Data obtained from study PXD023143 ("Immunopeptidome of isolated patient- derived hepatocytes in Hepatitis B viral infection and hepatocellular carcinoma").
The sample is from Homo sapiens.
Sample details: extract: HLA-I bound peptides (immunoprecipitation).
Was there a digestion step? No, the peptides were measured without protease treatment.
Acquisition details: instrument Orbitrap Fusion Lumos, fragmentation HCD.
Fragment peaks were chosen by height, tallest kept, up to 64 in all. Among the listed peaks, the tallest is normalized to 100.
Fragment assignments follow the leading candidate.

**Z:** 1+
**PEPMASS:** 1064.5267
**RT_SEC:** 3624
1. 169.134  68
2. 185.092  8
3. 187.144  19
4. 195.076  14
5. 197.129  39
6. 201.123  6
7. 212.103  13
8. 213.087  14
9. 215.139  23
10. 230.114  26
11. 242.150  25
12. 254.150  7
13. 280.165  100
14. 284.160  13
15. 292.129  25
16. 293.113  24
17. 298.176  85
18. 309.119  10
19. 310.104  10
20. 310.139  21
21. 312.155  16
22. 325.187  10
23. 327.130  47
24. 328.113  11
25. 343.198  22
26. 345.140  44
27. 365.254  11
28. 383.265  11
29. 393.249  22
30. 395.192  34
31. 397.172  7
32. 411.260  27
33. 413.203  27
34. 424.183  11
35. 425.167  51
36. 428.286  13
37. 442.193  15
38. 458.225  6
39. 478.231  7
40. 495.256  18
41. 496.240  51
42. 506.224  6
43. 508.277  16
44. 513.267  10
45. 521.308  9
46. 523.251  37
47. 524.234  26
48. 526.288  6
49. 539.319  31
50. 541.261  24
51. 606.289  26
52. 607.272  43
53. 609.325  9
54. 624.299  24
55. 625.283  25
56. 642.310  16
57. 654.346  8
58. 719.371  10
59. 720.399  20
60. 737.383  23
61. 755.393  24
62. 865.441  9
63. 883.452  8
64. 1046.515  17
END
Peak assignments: 280.165: internal PVT-H2O, 298.176: internal PVT, 425.167: b4-NH3, 345.140: b3, 523.251: b5-H2O, 539.319: internal PVTLQ, 411.260: internal PVTL, 413.203: internal TDPV, 230.114: b2, 524.234: b5-NH3, 292.129: y2-H2O, 625.283: b6-NH3, 541.261: b5, 624.299: b6-H2O, 755.393: b7, 737.383: b7-H2O, 343.198: internal TLQ, 310.139: y2, 720.399: y6, 1046.515: precursor-H2O, 642.310: b6, 312.155: internal DPV, 442.193: b4, 424.183: b4-H2O, 325.187: internal TLQ-H2O, 513.267: a5, 865.441: b8-H2O, 883.452: b8
Possible peptides:
* QTDPVTLQY: 0.99
Modified residues: none | Chemical formula: C47H73N11O17 | Monoisotopic mass: 1063.5186 Da | Error: +0.8 ppm | Matched intensity: 54% | Stretches of unproven order: Q1-T2